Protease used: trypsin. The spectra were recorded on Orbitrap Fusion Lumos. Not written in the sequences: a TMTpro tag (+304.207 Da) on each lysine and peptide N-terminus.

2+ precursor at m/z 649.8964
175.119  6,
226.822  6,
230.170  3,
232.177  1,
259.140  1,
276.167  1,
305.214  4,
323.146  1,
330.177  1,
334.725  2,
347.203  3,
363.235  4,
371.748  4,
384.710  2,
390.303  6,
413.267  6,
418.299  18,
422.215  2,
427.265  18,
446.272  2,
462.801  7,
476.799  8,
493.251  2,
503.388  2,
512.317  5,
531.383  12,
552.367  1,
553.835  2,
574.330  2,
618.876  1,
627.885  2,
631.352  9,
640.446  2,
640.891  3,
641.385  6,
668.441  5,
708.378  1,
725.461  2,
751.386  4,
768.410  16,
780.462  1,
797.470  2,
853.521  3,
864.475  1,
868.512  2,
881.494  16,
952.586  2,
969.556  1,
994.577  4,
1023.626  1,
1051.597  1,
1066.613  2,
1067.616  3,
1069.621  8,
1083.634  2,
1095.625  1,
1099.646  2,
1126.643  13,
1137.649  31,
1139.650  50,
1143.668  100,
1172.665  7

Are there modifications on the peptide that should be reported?
No modifications to list.

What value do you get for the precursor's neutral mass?
1297.778 Da = 2 × (m/z − 1.00728).

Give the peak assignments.
175.119 is y1, 276.167 is y2, 347.203 is y3, 446.272 is y4, 574.330 is y5, 631.352 is y6, 768.410 is y7, 384.710 is y7++, 881.494 is y8, 418.299 is b1, 531.383 is b2, 668.441 is b3, 725.461 is b4, 363.235 is b4++, 853.521 is b5, 427.265 is b5++, 952.586 is b6, 476.799 is b6++, 1023.626 is b7, 512.317 is b7++, 259.140 is y2-NH3, 330.177 is y3-NH3, 751.386 is y7-NH3, 864.475 is y8-NH3, 553.835 is b8-H2O++, 390.303 is a1, 503.388 is a2, 640.446 is a3, 640.891 is parent-H2O++, 641.385 is parent-NH3++, 323.146 is internal HGQ, 422.215 is internal HGQV, 305.214 is whole tag

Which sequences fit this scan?
LIHGQVATR
Certainty: 0.99
Lower-ranked matches: none found

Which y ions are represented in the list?
y1, y2, y3, y4, y5, y6, y7 and y8.

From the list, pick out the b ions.
b1, b2, b3, b4, b5, b6 and b7.

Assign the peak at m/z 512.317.
m/z 512.317: b7++, the first 7 residues (LIHGQVA), charge 2+.

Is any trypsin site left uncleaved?
Zero missed sites.